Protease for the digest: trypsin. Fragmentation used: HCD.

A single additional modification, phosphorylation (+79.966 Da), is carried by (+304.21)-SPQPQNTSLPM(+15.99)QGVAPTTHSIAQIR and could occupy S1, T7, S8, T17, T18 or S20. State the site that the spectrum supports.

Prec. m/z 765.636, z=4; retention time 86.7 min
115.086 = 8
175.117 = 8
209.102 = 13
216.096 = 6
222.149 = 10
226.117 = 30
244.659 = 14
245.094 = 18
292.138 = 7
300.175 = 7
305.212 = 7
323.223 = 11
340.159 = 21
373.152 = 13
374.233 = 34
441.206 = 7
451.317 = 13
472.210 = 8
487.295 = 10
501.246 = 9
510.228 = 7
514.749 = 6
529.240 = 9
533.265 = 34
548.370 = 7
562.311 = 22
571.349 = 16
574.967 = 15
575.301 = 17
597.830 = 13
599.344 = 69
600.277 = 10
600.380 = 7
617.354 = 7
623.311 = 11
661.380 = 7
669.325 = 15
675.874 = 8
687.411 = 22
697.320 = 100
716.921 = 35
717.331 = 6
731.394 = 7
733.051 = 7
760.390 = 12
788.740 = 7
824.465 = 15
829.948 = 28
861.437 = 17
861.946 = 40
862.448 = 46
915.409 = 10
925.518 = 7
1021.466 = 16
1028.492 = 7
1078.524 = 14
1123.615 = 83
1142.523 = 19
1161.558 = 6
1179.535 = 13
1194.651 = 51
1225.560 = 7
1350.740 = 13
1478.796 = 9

Evidence: b1 at 472.210 and b3 at 697.320. Fits S1. Does not fit T7. What is seen for b1 at 472.210 and b3 at 697.320 fits S1 and does not fit S8. The fragment evidence, b3 at 697.320, y10 at 1123.615 and y11 at 1194.651, agrees with S1 but not with T17. It sits on S1: (+304.21)-S(+79.97)PQPQNTSLPM(+15.99)QGVAPTTHSIAQIR.

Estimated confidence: 0.99
Annotation:
ion	m/z
y1	175.117
internal-NT	216.096
internal-PQ	226.117
internal-PM(+15.99)	245.094
intact tag	305.212
internal-PQN	340.159
internal-PM(+15.99)Q	373.152
internal-PQNT	441.206
b1	472.210
y4	487.295
internal-PM(+15.99)QGV	529.240
y10^2	562.311
y16^3	574.967
y16^3 M+1	575.301
y11^2	597.830
b3-H3PO4	599.344
internal-PM(+15.99)QGVA	600.277
y5	600.380
a3	669.325
y13^2	675.874
y6	687.411
b3	697.320
y14-NH3^2	731.394
y7	824.465
y16-CH4SO^2	829.948
y16^2	861.946
y16^2 M+1	862.448
y8	925.518
y10	1123.615
y11	1194.651
y13	1350.740
y14	1478.796